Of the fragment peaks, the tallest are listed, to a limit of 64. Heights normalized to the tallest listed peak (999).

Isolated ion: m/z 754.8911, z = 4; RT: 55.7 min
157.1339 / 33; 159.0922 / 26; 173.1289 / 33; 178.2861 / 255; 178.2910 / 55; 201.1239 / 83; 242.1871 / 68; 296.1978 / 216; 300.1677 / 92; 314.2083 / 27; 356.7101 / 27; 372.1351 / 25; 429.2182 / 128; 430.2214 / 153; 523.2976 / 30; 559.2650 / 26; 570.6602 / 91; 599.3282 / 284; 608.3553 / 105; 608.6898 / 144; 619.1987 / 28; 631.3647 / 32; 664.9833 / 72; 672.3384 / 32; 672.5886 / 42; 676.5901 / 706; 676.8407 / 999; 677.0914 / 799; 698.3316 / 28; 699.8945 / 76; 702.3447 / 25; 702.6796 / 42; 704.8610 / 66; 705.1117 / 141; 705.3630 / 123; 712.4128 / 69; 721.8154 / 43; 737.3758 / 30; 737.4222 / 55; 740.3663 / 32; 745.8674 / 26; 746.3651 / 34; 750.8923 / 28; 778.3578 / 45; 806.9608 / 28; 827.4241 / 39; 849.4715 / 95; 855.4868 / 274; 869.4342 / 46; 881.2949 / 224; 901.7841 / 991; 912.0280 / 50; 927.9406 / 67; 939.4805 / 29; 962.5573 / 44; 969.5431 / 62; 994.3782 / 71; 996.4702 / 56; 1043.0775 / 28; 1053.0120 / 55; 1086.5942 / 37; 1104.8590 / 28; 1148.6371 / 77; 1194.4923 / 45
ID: LSIPGGC[+57.0215]C[+57.0215]SFDLPTLHIWLHLPQAQR (99%)
PTMs: carbamidomethylation on C7 and carbamidomethylation on C8; Elemental formula: C136H210N38O36S2; Theoretical neutral mass: 3015.5211 Da; Error: +4.7 ppm; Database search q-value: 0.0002; From protein: Cell division protein ZapD (zapD, Q8X988); Location: 125-150; Protein's organism: Escherichia coli; Order not shown by the fragments: L1-S2, G5-C8, T14-L15, P22-R26
Peaks accounted for:
159.0922	imm. W
173.1289	a(2)+
201.1239	b(2)+
296.1978	b(3)-H2O+
300.1677	y(5)++
314.2083	b(3)+
356.7101	y(6)++
372.1351	PGGC[+57.0215] internal
570.6602	y(14)+++
599.3282	y(5)+
608.3553	y(15)+++
608.6898	y(15)+++ iso1
619.1987	PGGC[+57.0215]C[+57.0215]S internal
631.3647	y(10)++
676.5901	y(23)++++
676.8407	y(23)++++ iso1
677.0914	y(23)++++ iso2
699.8945	y(11)++
704.8610	y(24)++++
705.1117	y(24)++++ iso1
705.3630	y(24)++++ iso2
712.4128	y(6)+
806.9608	y(13)++
849.4715	y(7)+
855.4868	y(14)++
869.4342	y(22)+++
901.7841	y(23)+++
912.0280	y(15)++
939.4805	y(24)+++
962.5573	y(8)+
969.5431	y(16)++
1043.0775	y(17)++
1086.5942	y(18)++
1148.6371	y(9)+
1194.4923	b(11)+

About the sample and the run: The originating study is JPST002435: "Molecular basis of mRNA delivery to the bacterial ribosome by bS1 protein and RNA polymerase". The sample was prepared from Escherichia coli. Sample conditions: fraction: peptide SEC fraction 6. Proteins were subjected to digestion with trypsin. Which instrument and fragmentation? Orbitrap Fusion Lumos and HCD.